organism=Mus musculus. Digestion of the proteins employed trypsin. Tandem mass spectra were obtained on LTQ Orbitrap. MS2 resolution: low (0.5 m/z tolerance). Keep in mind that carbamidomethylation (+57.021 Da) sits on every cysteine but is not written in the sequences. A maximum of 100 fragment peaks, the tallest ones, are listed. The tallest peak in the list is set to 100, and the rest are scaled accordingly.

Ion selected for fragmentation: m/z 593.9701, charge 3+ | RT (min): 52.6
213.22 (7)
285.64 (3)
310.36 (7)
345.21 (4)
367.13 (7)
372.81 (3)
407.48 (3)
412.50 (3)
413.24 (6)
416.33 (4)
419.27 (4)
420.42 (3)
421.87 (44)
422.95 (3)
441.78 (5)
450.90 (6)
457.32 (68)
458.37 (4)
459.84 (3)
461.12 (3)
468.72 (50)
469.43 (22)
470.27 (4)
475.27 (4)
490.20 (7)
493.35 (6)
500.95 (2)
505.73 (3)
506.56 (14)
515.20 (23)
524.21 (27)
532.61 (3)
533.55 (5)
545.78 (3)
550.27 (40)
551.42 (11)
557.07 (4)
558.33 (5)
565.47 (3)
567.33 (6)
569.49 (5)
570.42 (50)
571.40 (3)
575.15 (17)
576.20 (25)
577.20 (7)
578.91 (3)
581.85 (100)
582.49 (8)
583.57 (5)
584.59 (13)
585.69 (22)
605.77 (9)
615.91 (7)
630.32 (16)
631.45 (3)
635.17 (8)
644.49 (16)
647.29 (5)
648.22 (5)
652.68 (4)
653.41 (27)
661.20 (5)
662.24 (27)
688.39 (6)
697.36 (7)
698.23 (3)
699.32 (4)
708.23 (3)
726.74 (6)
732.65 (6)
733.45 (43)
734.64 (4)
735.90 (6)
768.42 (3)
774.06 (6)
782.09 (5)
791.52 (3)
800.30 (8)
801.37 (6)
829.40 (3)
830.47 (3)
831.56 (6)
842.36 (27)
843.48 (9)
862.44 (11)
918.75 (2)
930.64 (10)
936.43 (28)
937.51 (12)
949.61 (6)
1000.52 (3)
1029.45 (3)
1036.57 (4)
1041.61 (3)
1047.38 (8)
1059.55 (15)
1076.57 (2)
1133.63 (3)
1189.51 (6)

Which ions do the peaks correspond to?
{"457.32": "y3+", "458.37": "y3+ 13C", "493.35": "b4+", "515.20": "b10-H2O++", "524.21": "b10++", "550.27": "b5+", "551.42": "b5+ 13C", "567.33": "y9++", "570.42": "y4+", "571.40": "y4+ 13C", "605.77": "b11++", "615.91": "y10++", "630.32": "b6-NH3+", "631.45": "b6-NH3+ 13C", "644.49": "y11++", "647.29": "b6+", "653.41": "b12-H2O++", "662.24": "b12++", "733.45": "y5+", "734.64": "y5+ 13C", "735.90": "b13++", "831.56": "b8+", "862.44": "y6+", "949.61": "y7+", "1036.57": "y8+", "1133.63": "y9+"}

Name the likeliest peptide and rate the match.
#1 K[Label:13C(6)]TEQGPPSSEYIFER[Label:13C(6)] - 99%

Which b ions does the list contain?
b4, b5, b6, b8, b10, b11, b12 and b13.